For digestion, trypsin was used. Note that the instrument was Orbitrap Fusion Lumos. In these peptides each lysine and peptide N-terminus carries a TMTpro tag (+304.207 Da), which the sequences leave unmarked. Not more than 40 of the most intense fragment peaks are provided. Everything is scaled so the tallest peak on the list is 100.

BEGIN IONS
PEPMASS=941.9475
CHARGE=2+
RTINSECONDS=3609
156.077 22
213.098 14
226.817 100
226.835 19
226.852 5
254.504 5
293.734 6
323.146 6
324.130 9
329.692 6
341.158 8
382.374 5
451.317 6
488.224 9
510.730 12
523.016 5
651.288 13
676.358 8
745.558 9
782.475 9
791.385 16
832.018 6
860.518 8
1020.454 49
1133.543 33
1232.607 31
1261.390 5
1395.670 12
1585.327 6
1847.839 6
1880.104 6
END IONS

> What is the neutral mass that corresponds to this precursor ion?
The neutral mass is 1881.880 Da, from (m/z − 1.00728) × 2.

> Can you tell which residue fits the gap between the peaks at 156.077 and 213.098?
The interval measures 57.021 and matches glycine (G), residue mass 57.021.

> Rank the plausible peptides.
{"NEQDGGDLVYFQGH": 0.99}

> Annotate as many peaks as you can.
b7	1020.45
b8	1133.54
b9	1232.61
y1	156.08
b4	791.39
y2	213.10
y5	651.29
b10	1395.67
y3-NH3	324.13
y4	488.22
b3	676.36
y3	341.16
y3-H2O	323.15